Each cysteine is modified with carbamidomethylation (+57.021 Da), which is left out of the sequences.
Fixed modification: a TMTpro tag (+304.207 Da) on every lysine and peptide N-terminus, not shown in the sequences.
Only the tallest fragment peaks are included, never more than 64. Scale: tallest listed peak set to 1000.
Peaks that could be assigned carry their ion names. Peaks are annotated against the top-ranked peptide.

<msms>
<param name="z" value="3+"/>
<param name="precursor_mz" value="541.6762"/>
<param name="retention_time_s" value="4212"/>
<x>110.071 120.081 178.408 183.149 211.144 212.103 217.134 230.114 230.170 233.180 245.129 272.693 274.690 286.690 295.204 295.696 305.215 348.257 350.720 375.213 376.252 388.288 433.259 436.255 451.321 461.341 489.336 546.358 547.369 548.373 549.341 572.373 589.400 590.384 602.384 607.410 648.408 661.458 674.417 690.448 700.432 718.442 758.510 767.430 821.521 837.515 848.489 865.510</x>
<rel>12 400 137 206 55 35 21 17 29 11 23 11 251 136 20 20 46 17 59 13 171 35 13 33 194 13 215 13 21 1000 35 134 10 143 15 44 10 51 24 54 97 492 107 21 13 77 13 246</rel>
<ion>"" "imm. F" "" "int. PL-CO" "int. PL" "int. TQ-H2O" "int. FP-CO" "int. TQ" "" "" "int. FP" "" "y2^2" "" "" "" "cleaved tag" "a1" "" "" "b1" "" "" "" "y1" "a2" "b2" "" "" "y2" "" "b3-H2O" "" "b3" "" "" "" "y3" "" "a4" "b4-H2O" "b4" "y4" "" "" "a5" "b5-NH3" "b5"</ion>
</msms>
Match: ALTQFPLPK (99%)
Mods: only the fixed ones
Elemental formula: C65[13C]14H129N13[15N]4O18
Precursor mass error: +0.9 ppm
Bonds covered: 8 of 8
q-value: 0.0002
Protein match: ATP-dependent RNA helicase DHX30 (DHX30, Q7L2E3)
Residues: 238-246
Measured neutral mass: 1622.007 Da
Order not shown by the fragments: none

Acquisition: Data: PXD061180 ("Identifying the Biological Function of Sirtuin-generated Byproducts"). The sample was taken from Homo sapiens. Conditions of this sample: strain: HCT116; material: cell lysate; extract: soluble fraction after 48-58 °C heat gradient; multiplexed treatments: water control, O-acetyl-ADP-ribose, ADP-ribose, nicotinamide, NAD, AMP (1 mM each). Proteins were subjected to digestion with trypsin. Mass spectrometer: Orbitrap Fusion Lumos. Fragmentation method: HCD.